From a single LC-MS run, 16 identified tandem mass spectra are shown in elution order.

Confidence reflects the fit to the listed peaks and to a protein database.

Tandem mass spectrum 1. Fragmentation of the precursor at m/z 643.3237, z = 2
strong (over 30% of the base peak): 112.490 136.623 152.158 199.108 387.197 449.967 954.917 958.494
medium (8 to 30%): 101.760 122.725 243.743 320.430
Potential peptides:
* TPETENVKPDR [high, 90%]
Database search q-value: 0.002 | Order not fixed by the main ion series: T1-P2, T4-K8, P9-R11
Annotation: y3 = 387.197; y8 = 958.494; b2 = 199.108

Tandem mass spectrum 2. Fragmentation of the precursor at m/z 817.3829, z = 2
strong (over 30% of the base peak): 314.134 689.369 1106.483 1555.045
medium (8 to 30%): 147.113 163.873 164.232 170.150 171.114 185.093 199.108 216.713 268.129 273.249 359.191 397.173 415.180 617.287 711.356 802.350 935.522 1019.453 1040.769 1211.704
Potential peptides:
* TPSEISTETASGNPDK [high, 90%]
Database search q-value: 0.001 | Order not fixed by the main ion series: T1-P2, S3-E4, T7-A10, S11-N13, P14-D15
Annotation: y1 = 147.113; y3 = 359.191; y6 = 617.287; y10 = 1019.453; y11 = 1106.483; b2 = 199.108; b4 = 415.180; b3-H2O = 268.129; b4-H2O = 397.173; a2 = 171.114; internal PS = 185.093; internal PSE = 314.134

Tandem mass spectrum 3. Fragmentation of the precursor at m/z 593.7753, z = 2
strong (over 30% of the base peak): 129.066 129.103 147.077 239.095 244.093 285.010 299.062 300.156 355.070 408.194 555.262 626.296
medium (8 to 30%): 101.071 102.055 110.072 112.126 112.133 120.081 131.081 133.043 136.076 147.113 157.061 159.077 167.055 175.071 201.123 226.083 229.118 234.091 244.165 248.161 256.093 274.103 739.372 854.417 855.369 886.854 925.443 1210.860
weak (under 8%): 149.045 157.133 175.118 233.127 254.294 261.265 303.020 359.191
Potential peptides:
* SSSADLAFC[+57.0215]TK [very high, 99%]
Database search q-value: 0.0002 | Order not fixed by the main ion series: none
Annotation: y1 = 147.113; y2 = 248.161; y3 = 408.194; y4 = 555.262; y5 = 626.296; y6 = 739.372; y7 = 854.417; y8 = 925.443; b2 = 175.071; y1-H2O = 129.103; b2-H2O = 157.061; b3-H2O = 244.093; a2 = 147.077; internal SAD-H2O = 256.093; internal SAD = 274.103; internal ADL = 300.156; immonium F = 120.081; immonium C(cam) = 133.043

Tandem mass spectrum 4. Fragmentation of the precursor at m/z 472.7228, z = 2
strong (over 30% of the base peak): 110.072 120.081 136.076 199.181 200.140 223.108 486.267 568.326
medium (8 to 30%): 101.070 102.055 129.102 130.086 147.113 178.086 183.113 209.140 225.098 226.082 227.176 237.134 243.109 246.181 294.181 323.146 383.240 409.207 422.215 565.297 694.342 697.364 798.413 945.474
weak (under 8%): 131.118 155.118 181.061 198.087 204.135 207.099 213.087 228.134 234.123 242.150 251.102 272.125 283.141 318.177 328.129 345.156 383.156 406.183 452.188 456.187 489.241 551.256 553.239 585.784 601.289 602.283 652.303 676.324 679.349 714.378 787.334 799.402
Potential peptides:
* SYEGVDFK [very high, 99%]
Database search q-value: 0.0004 | Order not fixed by the main ion series: S1-Y2, G4-V5
Annotation: y1 = 147.113; y2 = 294.181; y3 = 409.207; y5 = 565.297; y6 = 694.342; b2 = 251.102; y1-H2O = 129.102; y1-NH3 = 130.086; y6-H2O = 676.324; a2 = 223.108; internal GVD = 272.125; immonium E = 102.055; immonium F = 120.081; immonium Y = 136.076
Probably mixed in: LIQNFTEGQHVK, charge 3, m/z 471.92; its peaks: b2 = 227.176; y2 = 246.181; y3 = 383.240; y6 = 697.364; y7 = 798.413; y8 = 945.474

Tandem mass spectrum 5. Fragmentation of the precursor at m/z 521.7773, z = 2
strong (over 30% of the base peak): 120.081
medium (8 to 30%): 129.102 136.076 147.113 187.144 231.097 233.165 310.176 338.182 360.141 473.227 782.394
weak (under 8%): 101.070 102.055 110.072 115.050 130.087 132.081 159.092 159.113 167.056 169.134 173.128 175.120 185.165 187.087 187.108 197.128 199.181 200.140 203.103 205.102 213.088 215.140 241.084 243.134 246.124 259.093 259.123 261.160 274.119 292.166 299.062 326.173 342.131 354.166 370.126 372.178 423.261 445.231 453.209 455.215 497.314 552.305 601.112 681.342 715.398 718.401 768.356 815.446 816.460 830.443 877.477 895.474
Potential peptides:
* FLTEEIYK [very high, 99%]
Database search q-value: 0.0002 | Order not fixed by the main ion series: none
Annotation: y1 = 147.113; y2 = 310.176; y3 = 423.261; y4 = 552.305; y5 = 681.342; y6 = 782.394; y7 = 895.474; b2 = 261.160; y1-H2O = 129.102; y1-NH3 = 130.087; y2-H2O = 292.166; a2 = 233.165; internal LT-CO = 187.144; internal LT-H2O = 197.128; internal TE-CO = 203.103; internal TE-H2O = 213.088; internal LT = 215.140; internal TE = 231.097; internal EE-H2O = 241.084; internal EI = 243.134; internal EE = 259.093; internal TEE-H2O = 342.131; internal EEI-H2O = 354.166; internal TEE = 360.141; internal EEI = 372.178; internal LTEE = 473.227; immonium E = 102.055; immonium F = 120.081; immonium Y = 136.076

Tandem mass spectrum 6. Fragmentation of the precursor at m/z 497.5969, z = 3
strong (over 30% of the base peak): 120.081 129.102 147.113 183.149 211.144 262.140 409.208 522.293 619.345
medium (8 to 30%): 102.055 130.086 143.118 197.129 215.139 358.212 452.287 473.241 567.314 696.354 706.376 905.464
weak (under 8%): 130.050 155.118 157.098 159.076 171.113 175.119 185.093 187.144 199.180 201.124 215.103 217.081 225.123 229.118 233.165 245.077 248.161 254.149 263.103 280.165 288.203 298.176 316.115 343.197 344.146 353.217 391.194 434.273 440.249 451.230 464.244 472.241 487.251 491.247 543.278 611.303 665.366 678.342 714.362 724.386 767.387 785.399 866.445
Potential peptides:
* ELKVDEASPLFDK [very high, 99%]
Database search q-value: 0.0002 | Order not fixed by the main ion series: E1-E6
Annotation: y1 = 147.113; y2 = 262.140; y3 = 409.208; y4 = 522.293; y5 = 619.345; y6 = 706.376; b6 = 714.362; b7 = 785.399; y1-H2O = 129.102; y1-NH3 = 130.086; y3-H2O = 391.194; b2-H2O = 225.123; b3-H2O = 353.217; b4-H2O = 452.287; b5-H2O = 567.314; b6-H2O = 696.354; b7-H2O = 767.387; a1 = 102.055; a2 = 215.139; internal SP-CO = 157.098; internal AS = 159.076; internal PL-CO = 183.149; internal SP = 185.093; internal PL = 211.144; internal VD = 215.103; internal DE-CO = 217.081; internal DE = 245.077; internal FD = 263.103; internal SPL-H2O = 280.165; internal SPL = 298.176; internal DEA = 316.115; internal KVD = 343.197; internal VDE = 344.146; internal PLF = 358.212; internal KVDE = 472.241; internal PLFD = 473.241; immonium F = 120.081

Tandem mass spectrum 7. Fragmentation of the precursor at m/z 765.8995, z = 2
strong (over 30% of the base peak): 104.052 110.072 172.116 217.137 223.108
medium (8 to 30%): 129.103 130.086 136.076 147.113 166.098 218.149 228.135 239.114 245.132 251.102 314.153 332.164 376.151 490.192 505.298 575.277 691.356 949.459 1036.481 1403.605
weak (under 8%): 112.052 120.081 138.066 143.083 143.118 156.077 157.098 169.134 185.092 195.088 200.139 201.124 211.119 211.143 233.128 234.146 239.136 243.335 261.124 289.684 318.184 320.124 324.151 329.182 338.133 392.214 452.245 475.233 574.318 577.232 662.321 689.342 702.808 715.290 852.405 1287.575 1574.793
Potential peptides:
* HTFNINLGEIGTSK [high, 90%]
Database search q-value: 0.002 | Order not fixed by the main ion series: H1-T2, F3-L7, G8-E9, G11-T12
Annotation: y1 = 147.113; y2 = 234.146; y4 = 392.214; y5 = 505.298; y7 = 691.356; b2 = 239.114; y1-H2O = 129.103; y1-NH3 = 130.086; a2 = 211.119; immonium H = 110.072; immonium F = 120.081

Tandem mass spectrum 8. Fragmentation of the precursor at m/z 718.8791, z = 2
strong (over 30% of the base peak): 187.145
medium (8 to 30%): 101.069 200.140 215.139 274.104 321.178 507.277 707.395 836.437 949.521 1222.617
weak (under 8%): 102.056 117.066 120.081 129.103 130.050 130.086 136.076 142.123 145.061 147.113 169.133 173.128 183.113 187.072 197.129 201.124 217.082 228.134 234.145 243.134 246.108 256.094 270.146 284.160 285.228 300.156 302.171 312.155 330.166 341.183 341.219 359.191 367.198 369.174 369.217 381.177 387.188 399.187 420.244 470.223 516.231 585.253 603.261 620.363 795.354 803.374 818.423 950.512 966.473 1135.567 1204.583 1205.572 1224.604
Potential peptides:
* TLSGEIESLSVSSK [very high, 99%]
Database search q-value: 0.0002 | Order not fixed by the main ion series: T1-L2
Annotation: y1 = 147.113; y2 = 234.145; y3 = 321.178; y4 = 420.244; y5 = 507.277; y6 = 620.363; y7 = 707.395; y8 = 836.437; y9 = 949.521; y12 = 1222.617; b2 = 215.139; b3 = 302.171; b4 = 359.191; y1-H2O = 129.103; y1-NH3 = 130.086; y8-H2O = 818.423; b2-H2O = 197.129; b3-H2O = 284.160; b4-H2O = 341.183; b5-H2O = 470.223; a2 = 187.145; internal SG-CO = 117.066; internal SG = 145.061; internal LS-CO = 173.128; internal LS-H2O = 183.113; internal GE = 187.072; internal LS = 201.124; internal ES = 217.082; internal EI = 243.134; internal SGE-H2O = 256.094; internal SGE = 274.104; internal GEI = 300.156; internal IES-H2O = 312.155; internal IES = 330.166; internal LSGE = 387.188; immonium E = 102.056

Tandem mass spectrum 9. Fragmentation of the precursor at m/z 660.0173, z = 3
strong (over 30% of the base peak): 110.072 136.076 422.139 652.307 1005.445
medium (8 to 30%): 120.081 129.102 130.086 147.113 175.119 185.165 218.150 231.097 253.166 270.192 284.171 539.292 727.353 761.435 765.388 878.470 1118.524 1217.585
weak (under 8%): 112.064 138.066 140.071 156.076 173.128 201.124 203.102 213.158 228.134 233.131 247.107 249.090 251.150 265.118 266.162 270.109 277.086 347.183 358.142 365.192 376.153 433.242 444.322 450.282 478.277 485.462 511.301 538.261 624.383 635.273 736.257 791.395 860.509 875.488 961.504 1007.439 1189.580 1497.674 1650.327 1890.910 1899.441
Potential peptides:
* LRPGDMGYDIVHLNLHK [very high, 99%]
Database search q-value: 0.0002 | Order not fixed by the main ion series: L1-R2, P3-D5, M6-G7, Y8-D9
Annotation: y1 = 147.113; y2 = 284.171; y4 = 511.301; y5 = 624.383; y6 = 761.435; y7 = 860.509; b2 = 270.192; b5 = 539.292; b7 = 727.353; b9 = 1005.445; b10 = 1118.524; b11 = 1217.585; b14++ = 791.395; y1-H2O = 129.102; y1-NH3 = 130.086; y2-H2O = 266.162; b2-NH3 = 253.166; b3-H2O++ = 175.119; internal IV-CO = 185.165; internal IV = 213.158; internal LN = 228.134; internal HL = 251.150; internal PGD = 270.109; internal HLN = 365.192; internal HLNL = 478.277; immonium H = 110.072; immonium Y = 136.076
Probably mixed in: EYM[+15.9949]LINSFER, charge 2, m/z 659.31; its peaks: y4 = 538.261; y5 = 652.307; y6 = 765.388; y7 = 878.470

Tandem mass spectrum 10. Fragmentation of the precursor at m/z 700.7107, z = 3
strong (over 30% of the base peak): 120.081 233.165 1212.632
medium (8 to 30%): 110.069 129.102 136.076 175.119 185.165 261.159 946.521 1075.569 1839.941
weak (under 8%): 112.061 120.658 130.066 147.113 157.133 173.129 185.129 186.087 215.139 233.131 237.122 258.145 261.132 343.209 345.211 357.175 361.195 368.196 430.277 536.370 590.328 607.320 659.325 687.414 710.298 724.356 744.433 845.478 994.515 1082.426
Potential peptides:
* LFLENASLHETTVTNALAR [high, 90%]
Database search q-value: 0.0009 | Order not fixed by the main ion series: L1-F2, L3-L8, V13-N15, A16-A18
Annotation: y1 = 175.119; y4 = 430.277; y7 = 744.433; y8 = 845.478; y9 = 946.521; y10 = 1075.569; y11 = 1212.632; y17 = 1839.941; b2 = 261.159; a2 = 233.165; internal AL-CO = 157.133; internal AL = 185.129; internal NA = 186.087; internal LEN = 357.175; immonium H = 110.069; immonium F = 120.081

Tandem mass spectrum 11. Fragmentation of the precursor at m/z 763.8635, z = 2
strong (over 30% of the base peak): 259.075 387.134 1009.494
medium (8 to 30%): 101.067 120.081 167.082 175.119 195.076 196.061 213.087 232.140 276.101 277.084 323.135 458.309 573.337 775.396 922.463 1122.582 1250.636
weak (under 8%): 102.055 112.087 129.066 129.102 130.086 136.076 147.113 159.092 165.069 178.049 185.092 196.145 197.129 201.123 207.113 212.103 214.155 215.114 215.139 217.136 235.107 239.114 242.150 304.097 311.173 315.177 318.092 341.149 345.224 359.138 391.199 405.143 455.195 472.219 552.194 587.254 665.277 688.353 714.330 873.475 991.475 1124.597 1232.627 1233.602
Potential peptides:
* EM[+15.9949]QISFSDDILGR [very high, 99%]
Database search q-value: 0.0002 | Order not fixed by the main ion series: E1-M2, S7-D8
Annotation: y1 = 175.119; y2 = 232.140; y3 = 345.224; y4 = 458.309; y5 = 573.337; y7 = 775.396; y8 = 922.463; y9 = 1009.494; y10 = 1122.582; y11 = 1250.636; b2 = 277.084; b3 = 405.143; y2-NH3 = 215.114; y9-H2O = 991.475; y11-H2O = 1232.627; y11-NH3 = 1233.602; b2-CH4SO = 213.087; b2-H2O = 259.075; b3-H2O = 387.134; b5-H2O = 587.254; a1 = 102.055; internal IS = 201.123; internal SF-CO = 207.113; internal QI-CO = 214.155; internal SF = 235.107; internal QI = 242.150; internal M[+15.9949]Q = 276.101; internal SDD = 318.092; immonium R-NH3 = 112.087; immonium F = 120.081

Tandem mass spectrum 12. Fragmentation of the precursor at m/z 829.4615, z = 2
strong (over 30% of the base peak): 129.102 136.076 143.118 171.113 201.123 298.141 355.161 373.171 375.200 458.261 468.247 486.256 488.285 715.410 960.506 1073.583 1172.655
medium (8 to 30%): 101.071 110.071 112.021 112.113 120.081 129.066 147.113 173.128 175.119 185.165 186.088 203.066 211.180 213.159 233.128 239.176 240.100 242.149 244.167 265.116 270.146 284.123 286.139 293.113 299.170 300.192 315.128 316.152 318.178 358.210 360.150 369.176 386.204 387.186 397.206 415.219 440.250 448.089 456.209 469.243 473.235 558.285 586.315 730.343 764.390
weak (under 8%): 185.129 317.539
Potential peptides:
* AVDSLVISSANIIGGNK [very high, 99%]
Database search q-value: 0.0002 | Order not fixed by the main ion series: A1-V2, S8-A10, N11-I12, G15-N16
Annotation: y1 = 147.113; y3 = 318.178; y4 = 375.200; y5 = 488.285; y7 = 715.410; y10 = 960.506; y11 = 1073.583; y12 = 1172.655; b2 = 171.113; b3 = 286.139; b4 = 373.171; b5 = 486.256; y1-H2O = 129.102; b4-H2O = 355.161; b5-H2O = 468.247; a2 = 143.118; a5 = 458.261; internal SL-CO = 173.128; internal LV-CO = 185.165; internal AN = 186.088; internal SL = 201.123; internal DS = 203.066; internal LV = 213.159; internal DSL-H2O = 298.141; internal ANI = 299.170; internal SLV = 300.192; internal DSL = 316.152; internal SSAN = 360.150; internal SANI = 386.204; internal VDSL = 415.219

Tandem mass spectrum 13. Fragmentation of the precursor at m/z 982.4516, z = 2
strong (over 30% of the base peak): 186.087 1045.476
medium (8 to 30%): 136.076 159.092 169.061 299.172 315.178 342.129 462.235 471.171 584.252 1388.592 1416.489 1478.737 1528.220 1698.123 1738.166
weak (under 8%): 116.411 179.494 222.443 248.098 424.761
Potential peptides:
* ANINYDDIPEDELWEK [high, 90%]
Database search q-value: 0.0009 | Order not fixed by the main ion series: A1-N2, N4-I8, P9-L13, W14-K16
Annotation: y3 = 462.235; y8 = 1045.476; b2 = 186.087; b3 = 299.172; b2-NH3 = 169.061; internal PED = 342.129; internal PEDE = 471.171; immonium Y = 136.076; immonium W = 159.092

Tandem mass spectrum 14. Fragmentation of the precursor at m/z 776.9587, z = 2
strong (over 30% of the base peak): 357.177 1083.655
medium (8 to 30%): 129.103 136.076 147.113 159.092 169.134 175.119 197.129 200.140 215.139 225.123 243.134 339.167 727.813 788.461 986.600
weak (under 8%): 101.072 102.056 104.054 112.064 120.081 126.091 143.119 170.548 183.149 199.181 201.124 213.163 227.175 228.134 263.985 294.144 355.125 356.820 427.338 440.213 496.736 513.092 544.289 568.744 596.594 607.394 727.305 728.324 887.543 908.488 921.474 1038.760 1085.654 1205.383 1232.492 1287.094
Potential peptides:
* ELNIPVVALSQLTR [very high, 99%]
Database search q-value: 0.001 | Order not fixed by the main ion series: E1-L2, A8-T13
Annotation: y1 = 175.119; y7 = 788.461; y9 = 986.600; y10 = 1083.655; b2 = 243.134; b3 = 357.177; b2-H2O = 225.123; b3-H2O = 339.167; a1 = 102.056; a2 = 215.139; internal PV-CO = 169.134; internal PV = 197.129; internal LN-CO = 200.140; internal LS = 201.124; internal LN = 228.134; immonium Q = 101.072

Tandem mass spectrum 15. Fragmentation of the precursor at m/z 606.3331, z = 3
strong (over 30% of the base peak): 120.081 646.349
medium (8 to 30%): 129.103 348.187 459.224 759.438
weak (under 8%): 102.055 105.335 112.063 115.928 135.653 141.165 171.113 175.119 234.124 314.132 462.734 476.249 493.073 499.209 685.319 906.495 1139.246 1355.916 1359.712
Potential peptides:
* GPDTQSVILFLGLQGSGK [high, 90%]
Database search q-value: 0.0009 | Order not fixed by the main ion series: G1-Q5, S6-V7, G12-L13, G15-K18
Annotation: y4 = 348.187; y5 = 476.249; y7 = 646.349; y8 = 759.438; y9 = 906.495; b5 = 499.209; b7 = 685.319; y1-H2O = 129.103; y5-NH3 = 459.224; internal LG = 171.113; internal PDT = 314.132; immonium F = 120.081

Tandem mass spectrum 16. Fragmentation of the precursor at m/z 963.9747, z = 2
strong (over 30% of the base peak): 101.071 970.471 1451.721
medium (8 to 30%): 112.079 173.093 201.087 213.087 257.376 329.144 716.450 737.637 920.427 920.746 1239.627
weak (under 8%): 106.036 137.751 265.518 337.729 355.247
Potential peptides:
* AEQFPDLGVPEFAFFGR [high, 90%]
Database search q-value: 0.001 | Order not fixed by the main ion series: A1-E2, P5-V9, P10-R17
Annotation: y8 = 970.471; y13 = 1451.721; b2 = 201.087; b3 = 329.144; a2 = 173.093; internal PD = 213.087; immonium Q = 101.071

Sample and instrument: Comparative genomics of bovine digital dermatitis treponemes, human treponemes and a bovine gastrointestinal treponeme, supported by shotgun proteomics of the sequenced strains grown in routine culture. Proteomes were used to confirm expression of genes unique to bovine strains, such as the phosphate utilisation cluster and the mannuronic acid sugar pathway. Experimental condition: organism: Treponema pedis; material: cell pellet. The proteins underwent trypsin digestion. Recorded on Q Exactive.